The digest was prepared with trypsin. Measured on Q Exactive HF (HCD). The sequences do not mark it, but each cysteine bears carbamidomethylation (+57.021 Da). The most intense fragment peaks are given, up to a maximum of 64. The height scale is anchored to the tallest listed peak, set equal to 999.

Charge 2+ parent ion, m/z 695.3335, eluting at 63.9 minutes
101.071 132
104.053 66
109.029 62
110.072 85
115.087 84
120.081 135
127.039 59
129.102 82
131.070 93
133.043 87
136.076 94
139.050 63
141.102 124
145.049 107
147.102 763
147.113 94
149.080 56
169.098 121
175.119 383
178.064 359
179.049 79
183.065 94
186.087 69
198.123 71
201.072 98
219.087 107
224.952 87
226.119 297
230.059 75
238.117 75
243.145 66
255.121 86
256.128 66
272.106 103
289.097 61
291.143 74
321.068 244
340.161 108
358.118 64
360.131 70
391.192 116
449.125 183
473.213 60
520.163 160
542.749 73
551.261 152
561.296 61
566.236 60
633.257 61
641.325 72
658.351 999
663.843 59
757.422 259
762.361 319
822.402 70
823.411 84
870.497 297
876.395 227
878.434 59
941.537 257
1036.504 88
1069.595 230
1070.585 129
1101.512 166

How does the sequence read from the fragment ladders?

The neutral mass calculated from the precursor m/z 695.3335 and charge 2+ is 1388.652 Da.

y ladder (C-terminus first), start = water + proton (19.018):
y1 175.119: +156.101 = R
y3 391.192: +216.073 = tentatively D + T, or E + S, order unknown
y5 561.296: +170.104 = tentatively A + V, or G + L/I, order unknown
y6 658.351: +97.055 = P
y7 757.422: +99.071 = V
y8 870.497: +113.075 = L/I
y9 941.537: +71.040 = A
y10 1069.595: +128.058 = Q
Delta mass, final y ion to intact peptide (MH+): 320.06 = a mass that would fit C(+57.02) + C(+57.02)

Here is the b series, read from the N-terminus and starting from a proton (1.007):
b2 321.068: +320.061 = a mass that would fit C(+57.02) + C(+57.02)
b3 449.125: +128.057 = Q
b4 520.163: +71.038 = A

That gives [gap 320.061]QALVP[gap 170.104][gap 216.073]R; these steps do not settle the rest. Leu and Ile weigh the same, so both are written L.

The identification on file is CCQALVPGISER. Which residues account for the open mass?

320.061 Da is C(cam)C(cam), whose residues add up to 320.061.
170.104 Da is GI, whose residues add up to 170.106.
216.073 Da is SE, whose residues add up to 216.075.
Its calculated mass is 1388.654 Da, and the precursor gives 1388.652.

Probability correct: 99%
Peak assignments: 101.071 imm. Q, 133.043 a1, 175.119 y1, 321.068 b2, 360.131 internal CQA, 391.192 y3, 449.125 b3, 473.213 internal CQAL, 520.163 b4, 561.296 y5, 641.325 y6-NH3, 658.351 y6, 757.422 y7, 870.497 y8, 941.537 y9, 1069.595 y10